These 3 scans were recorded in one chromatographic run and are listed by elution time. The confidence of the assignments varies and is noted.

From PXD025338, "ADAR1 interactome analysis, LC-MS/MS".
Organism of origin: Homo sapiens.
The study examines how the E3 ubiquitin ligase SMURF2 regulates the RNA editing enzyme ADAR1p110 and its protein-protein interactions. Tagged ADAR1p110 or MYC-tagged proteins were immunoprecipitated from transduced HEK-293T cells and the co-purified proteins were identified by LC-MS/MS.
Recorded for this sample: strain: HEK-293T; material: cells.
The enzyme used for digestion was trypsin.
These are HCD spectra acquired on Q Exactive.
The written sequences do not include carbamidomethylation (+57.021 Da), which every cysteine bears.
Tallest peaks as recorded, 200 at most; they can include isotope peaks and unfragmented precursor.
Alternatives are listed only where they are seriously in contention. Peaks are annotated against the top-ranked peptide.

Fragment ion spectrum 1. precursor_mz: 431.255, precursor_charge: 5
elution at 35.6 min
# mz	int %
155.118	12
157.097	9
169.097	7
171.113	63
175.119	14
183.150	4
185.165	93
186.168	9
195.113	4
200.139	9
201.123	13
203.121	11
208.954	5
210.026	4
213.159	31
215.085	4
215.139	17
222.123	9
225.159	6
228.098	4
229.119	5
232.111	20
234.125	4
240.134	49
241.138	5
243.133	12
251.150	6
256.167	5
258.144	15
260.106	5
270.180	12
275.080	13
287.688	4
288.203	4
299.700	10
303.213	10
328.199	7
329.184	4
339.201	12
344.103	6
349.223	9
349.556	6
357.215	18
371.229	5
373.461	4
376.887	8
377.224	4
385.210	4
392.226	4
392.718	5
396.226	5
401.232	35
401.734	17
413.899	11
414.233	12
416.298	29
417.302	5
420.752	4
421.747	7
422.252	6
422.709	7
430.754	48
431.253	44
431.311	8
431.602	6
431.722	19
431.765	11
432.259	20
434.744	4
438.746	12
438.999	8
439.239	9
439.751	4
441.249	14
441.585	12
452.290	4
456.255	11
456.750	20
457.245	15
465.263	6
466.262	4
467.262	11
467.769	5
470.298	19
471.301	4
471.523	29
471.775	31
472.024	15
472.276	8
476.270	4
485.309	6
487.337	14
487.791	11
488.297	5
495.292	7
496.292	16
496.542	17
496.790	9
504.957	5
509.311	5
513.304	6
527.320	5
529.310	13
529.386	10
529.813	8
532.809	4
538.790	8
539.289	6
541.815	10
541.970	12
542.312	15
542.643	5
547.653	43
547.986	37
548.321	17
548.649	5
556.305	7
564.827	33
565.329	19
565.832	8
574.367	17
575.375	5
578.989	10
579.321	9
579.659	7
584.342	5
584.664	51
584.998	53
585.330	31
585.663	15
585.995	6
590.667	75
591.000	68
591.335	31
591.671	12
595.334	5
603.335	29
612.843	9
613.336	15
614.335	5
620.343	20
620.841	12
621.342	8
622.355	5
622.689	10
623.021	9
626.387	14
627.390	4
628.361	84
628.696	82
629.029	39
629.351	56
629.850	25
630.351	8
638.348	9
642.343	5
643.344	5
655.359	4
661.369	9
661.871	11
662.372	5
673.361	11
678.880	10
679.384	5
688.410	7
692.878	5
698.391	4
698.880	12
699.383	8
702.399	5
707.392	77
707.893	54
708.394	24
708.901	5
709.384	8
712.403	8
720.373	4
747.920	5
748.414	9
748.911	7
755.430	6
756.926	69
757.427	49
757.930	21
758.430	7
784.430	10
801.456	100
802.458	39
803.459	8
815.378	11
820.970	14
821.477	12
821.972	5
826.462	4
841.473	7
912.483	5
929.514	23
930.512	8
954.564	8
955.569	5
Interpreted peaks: none made
Top candidate: no peptide assigned

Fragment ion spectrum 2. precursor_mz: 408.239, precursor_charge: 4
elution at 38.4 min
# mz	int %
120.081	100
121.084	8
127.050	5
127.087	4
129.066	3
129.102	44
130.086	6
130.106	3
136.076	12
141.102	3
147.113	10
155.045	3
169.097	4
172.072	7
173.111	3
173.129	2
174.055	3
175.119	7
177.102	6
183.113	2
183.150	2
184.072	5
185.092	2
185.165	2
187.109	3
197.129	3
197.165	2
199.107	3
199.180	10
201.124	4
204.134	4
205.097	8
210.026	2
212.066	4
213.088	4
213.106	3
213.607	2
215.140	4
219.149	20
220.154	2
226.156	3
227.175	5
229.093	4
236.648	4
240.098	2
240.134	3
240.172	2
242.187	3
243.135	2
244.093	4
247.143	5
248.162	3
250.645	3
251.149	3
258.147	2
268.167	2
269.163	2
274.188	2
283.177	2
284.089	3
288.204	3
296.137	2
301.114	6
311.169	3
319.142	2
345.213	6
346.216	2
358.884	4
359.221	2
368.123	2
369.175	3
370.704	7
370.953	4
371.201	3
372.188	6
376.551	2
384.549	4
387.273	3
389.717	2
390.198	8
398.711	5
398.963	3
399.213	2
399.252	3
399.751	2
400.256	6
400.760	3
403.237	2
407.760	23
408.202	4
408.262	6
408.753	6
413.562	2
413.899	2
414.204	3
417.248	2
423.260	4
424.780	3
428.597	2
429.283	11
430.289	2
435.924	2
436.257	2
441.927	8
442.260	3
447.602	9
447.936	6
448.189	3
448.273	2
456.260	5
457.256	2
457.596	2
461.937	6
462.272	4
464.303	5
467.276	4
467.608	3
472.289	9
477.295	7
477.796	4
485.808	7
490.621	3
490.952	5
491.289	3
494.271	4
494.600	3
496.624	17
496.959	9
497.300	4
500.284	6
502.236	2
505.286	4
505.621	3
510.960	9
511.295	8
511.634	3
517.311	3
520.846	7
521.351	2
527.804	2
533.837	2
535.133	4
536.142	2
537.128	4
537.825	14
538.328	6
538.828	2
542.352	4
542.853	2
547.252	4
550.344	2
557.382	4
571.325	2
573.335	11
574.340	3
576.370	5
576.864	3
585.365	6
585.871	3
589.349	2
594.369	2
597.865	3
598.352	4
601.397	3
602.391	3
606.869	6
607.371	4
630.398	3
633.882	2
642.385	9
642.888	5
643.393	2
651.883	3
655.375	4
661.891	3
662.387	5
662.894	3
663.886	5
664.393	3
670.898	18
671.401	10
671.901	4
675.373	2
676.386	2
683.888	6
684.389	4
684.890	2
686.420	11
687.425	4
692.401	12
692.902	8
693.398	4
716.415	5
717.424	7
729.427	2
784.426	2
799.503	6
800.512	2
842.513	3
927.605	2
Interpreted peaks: 147.113: y1 +K; 204.134: y2 +G; 429.283: y4 +PK; 557.382: y5 +K; 686.420: y6 +E; 799.503: y7 +L; 400.256: y7++; 485.808: y8++ +K(+43.01); 542.352: y9++ +I; 606.869: y10++ +E; 663.886: y11++ +N; 692.401: y12++ +G; 461.937: y12+++; 510.960: y13+++ +F; 247.143: b2 +VF; 547.252: b5 +GNE; 129.102: y1-H2O; 130.086: y1-NH3; 187.109: y2-NH3; 477.295: y8-NH3++; 533.837: y9-NH3++; 597.865: y10-H2O++; 598.352: y10-NH3++; 655.375: y11-NH3++; 683.888: y12-NH3++; 219.149: a2; 283.177: internal-PKG; 301.114: internal-GNE; 319.142: internal-FGN; 120.081: Imm-F; 121.084: Imm-F isotope; 130.106: y1-H2O isotope; 220.154: a2 isotope; 400.760: y7++ isotope; 430.289: y4 isotope; 462.272: y12+++ isotope; 477.796: y8-NH3++ isotope; 511.295: y13+++ isotope; 511.634: y13+++ 2nd isotope; 542.853: y9++ isotope; 607.371: y10++ isotope; 664.393: y11++ isotope; 684.389: y12-NH3++ isotope; 684.890: y12-NH3++ 2nd isotope; 687.425: y6 isotope; 692.902: y12++ isotope; 693.398: y12++ 2nd isotope; 800.512: y7 isotope
Top candidate: VFGNEIK(+43.01)LEKPKGK
Confidence: toss-up
Could also be: (+43.01)-VFGNEIKLEKPKGK, long shot

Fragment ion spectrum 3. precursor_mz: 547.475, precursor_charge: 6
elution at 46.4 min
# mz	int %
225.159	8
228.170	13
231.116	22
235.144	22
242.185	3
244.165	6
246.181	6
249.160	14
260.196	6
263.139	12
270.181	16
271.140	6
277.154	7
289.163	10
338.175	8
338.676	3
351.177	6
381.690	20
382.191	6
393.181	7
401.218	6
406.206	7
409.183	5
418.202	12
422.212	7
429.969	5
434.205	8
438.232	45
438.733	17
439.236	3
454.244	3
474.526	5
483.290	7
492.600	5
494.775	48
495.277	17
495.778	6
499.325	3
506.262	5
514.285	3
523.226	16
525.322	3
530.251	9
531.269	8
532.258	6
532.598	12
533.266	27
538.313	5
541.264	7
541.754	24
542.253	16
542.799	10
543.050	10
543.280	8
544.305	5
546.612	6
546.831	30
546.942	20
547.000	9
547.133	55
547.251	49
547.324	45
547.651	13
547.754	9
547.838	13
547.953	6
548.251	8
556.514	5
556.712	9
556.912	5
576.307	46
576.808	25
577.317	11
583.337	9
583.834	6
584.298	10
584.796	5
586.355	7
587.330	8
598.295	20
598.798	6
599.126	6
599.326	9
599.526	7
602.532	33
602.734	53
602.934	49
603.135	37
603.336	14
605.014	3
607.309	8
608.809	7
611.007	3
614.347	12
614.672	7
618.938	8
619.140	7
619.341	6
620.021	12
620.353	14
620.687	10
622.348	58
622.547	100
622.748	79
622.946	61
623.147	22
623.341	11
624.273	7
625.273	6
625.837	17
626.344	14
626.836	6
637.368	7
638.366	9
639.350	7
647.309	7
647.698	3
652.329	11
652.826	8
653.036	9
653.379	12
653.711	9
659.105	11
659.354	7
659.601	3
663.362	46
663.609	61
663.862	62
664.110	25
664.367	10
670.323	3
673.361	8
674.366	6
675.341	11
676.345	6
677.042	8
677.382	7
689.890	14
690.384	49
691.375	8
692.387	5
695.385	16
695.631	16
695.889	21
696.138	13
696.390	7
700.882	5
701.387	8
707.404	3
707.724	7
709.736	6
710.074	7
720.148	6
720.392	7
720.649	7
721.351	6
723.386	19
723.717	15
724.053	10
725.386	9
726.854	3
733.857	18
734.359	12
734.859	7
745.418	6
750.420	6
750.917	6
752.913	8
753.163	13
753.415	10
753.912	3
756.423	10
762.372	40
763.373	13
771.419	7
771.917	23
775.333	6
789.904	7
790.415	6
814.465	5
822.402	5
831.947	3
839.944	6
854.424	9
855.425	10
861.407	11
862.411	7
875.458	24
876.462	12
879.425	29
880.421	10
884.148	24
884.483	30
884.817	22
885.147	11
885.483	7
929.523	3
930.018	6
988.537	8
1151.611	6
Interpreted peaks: 289.163: y3 +GGR; 418.202: y4 +E; 675.341: y6 +KE; 338.175: y6++; 762.372: y7 +S; 381.690: y7++; 875.458: y8 +L; 438.232: y8++; 988.537: y9 +I; 494.775: y9++; 1151.611: y10 +Y; 576.307: y10++; 625.837: y11++ +V; 725.386: y13++ +AQ; 789.904: y14++ +E; 723.386: y19+++; 884.148: y24+++; 270.181: b3 +GLV; 401.218: b4 +M; 709.736: b20+++; 242.185: a3; 544.305: precursor-NH3^6; 338.676: y6++ isotope; 382.191: y7++ isotope; 438.733: y8++ isotope; 439.236: y8++ 2nd isotope; 495.277: y9++ isotope; 495.778: y9++ 2nd isotope; 576.808: y10++ isotope; 626.344: y11++ isotope; 676.345: y6 isotope; 710.074: b20+++ isotope; 723.717: y19+++ isotope; 724.053: y19+++ 2nd isotope; 763.373: y7 isotope; 876.462: y8 isotope; 884.483: y24+++ isotope; 884.817: y24+++ 2nd isotope; 885.147: y24+++ 3rd isotope
Top candidate: GLVMVKPGSIKPHQKVEAQVYILSKEEGGR via the M+2 peak
Confidence: very likely
Could also be: nothing close